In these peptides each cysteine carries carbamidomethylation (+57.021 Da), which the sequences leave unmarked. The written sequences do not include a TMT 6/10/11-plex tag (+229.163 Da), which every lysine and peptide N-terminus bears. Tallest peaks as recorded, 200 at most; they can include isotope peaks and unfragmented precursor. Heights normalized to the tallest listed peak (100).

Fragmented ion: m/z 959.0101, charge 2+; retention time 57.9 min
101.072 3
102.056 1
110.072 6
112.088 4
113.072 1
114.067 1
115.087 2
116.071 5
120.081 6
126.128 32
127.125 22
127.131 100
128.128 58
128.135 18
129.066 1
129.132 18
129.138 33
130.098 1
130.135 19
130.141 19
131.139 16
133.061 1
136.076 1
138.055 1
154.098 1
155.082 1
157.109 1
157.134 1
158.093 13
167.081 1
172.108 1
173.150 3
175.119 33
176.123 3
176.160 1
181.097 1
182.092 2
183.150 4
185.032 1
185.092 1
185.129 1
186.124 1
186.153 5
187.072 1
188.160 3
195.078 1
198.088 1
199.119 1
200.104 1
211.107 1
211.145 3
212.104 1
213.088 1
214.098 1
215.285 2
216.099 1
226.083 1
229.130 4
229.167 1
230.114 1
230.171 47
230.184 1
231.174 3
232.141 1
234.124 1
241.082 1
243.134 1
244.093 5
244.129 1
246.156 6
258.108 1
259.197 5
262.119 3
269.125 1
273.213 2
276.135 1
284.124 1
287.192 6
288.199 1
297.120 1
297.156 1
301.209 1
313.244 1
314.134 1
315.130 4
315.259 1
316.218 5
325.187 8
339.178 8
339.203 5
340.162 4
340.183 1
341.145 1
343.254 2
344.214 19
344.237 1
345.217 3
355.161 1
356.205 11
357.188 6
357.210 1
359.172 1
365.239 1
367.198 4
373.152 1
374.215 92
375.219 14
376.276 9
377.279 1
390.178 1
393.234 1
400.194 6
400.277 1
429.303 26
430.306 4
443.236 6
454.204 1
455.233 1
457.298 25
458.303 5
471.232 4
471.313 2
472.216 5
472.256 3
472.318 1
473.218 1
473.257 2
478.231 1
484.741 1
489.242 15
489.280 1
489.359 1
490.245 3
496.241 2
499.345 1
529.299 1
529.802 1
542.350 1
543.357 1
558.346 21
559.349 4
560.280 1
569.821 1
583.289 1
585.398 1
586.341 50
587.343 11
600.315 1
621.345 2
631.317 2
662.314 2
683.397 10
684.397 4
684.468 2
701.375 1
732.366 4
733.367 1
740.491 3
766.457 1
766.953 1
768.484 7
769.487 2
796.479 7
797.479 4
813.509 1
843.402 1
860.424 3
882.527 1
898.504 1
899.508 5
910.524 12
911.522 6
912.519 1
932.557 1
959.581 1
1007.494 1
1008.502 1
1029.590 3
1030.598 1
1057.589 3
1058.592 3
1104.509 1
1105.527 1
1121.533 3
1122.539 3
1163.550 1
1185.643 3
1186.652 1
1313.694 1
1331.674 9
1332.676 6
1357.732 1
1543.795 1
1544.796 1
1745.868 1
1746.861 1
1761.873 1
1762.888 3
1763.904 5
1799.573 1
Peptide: GGLEPINFQTAADQAR
Confidence in the match: 0.99
Modifications: only the fixed ones; Chemical formula: C80[13C]4H134N23[15N]O27; Calculated monoisotopic mass: 1915.9955 Da; Mass error: +5.3 ppm; Backbone bonds with an ion: 15 of 15; Species: Gallus gallus; Neutral mass: 1916.006 Da; Order taken from the database: none
What each peak is: Imm-Q 101.072; Imm-E 102.056; Imm-R-NH3 112.088; Imm-F 120.081; reporter 126.128; reporter 127.125; reporter 127.131; reporter 128.128; reporter 128.135; reporter 129.132; reporter 129.138; reporter 130.135; reporter 130.141; reporter 131.139; y(1)-H2O+ 157.109; y(1)-NH3+ 158.093; int QA-CO 172.108; y(1)+ 175.119; y(1)+ 13C 176.123; int PI-CO 183.150; int AD 187.072; int QA 200.104; int PI 211.145; int QT-H2O 212.104; int DQ-CO 216.099; y(2)-NH3+ 229.130; int QT 230.114; intact tag 230.171; intact tag 13C 231.174; int NF-CO 234.124; int LE 243.134; int DQ 244.093; int TAA 244.129; y(2)+ 246.156; int AAD 258.108; a(1)+ 259.197; int NF 262.119; int FQ 276.135; b(1)+ 287.192; int ADQ 315.130; a(2)+ 316.218; int PIN 325.187; b(2)+ 344.214; b(2)+ 13C 345.217; y(3)-H2O+ 356.205; y(3)-NH3+ 357.188; y(3)-H2O+ 13C 357.210; y(3)+ 374.215; y(3)+ 13C 375.219; int NFQ 390.178; a(3)+ 429.303; a(3)+ 13C 430.306; b(3)+ 457.298; b(3)+ 13C 458.303; y(4)-H2O+ 471.232; y(4)-NH3+ 472.216; int PINF 472.256; y(4)-NH3+ 13C 473.218; y(4)+ 489.242; y(4)+ 13C 490.245; a(4)+ 558.346; a(4)+ 13C 559.349; y(5)+ 560.280; b(4)+ 586.341; b(4)+ 13C 587.343; int PINFQ 600.315; y(6)+ 631.317; b(5)+ 683.397; b(5)+ 13C 684.397; y(7)+ 732.366; y(7)+ 13C 733.367; a(6)+ 768.484; a(6)+ 13C 769.487; b(6)+ 796.479; b(6)+ 13C 797.479; y(8)-NH3+ 843.402; y(8)+ 860.424; a(7)+ 882.527; b(7)+ 910.524; b(7)+ 13C 911.522; b(7)+ 13C2 912.519; y(9)+ 1007.494; y(9)+ 13C 1008.502; a(8)+ 1029.590; a(8)+ 13C 1030.598; b(8)+ 1057.589; b(8)+ 13C 1058.592; y(10)-NH3+ 1104.509; y(10)+ 1121.533; y(10)+ 13C 1122.539; b(9)+ 1185.643; b(9)+ 13C 1186.652; y(12)+ 1331.674; y(12)+ 13C 1332.676; b(11)+ 1357.732; b(13)+ 1543.795; b(13)+ 13C 1544.796

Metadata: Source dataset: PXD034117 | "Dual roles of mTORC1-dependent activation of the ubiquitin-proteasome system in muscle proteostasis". Species of origin: Mus musculus. Recorded for this sample: material: skeletal muscle. Cleavage enzyme: trypsin. MS/MS acquired on Q Exactive HF.